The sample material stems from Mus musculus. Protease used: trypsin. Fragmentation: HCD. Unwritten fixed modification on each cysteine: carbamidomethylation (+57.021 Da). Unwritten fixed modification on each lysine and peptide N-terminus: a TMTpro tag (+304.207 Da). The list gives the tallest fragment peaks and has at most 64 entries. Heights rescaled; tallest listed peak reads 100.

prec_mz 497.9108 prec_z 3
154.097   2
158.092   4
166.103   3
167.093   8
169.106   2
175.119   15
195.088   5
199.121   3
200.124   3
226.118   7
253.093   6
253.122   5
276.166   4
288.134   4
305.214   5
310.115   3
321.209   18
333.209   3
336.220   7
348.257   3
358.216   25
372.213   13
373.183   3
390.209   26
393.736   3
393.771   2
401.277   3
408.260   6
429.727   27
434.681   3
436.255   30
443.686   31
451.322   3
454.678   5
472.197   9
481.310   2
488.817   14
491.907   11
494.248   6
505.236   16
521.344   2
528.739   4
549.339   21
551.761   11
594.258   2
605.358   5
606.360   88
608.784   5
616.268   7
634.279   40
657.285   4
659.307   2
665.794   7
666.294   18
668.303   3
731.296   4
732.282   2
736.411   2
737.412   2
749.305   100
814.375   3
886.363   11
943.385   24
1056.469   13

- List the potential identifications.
  MLGHDEDNTR (high)

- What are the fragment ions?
  y1 (175.119) | y2 (276.166) | y3 (390.209) | y4 (505.236) | y4 2+ (253.122) | y5 (634.279) | y6 (749.305) | y7 (886.363) | y7 2+ (443.686) | y8 (943.385) | y8 2+ (472.197) | y9 (1056.469) | y9 2+ (528.739) | b1 (436.255) | b2 (549.339) | b3 (606.360) | b4 2+ (372.213) | b5 2+ (429.727) | b6 2+ (494.248) | b7 2+ (551.761) | b8 2+ (608.784) | b9 2+ (659.307) | y1-NH3 (158.092) | y3-NH3 (373.183) | y5-H2O (616.268) | y6-H2O (731.296) | y6-NH3 (732.282) | y7-H2O 2+ (434.681) | a1 (408.260) | a2 (521.344) | precursor-H2O 3+ (491.907) | internal GH-CO (167.093) | internal GH (195.088) | internal HD (253.093) | internal GHD (310.115) | intact tag (305.214)

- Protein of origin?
  Stalled ribosome sensor GCN1 (Gcn1, E9PVA8), residues 2434 to 2443.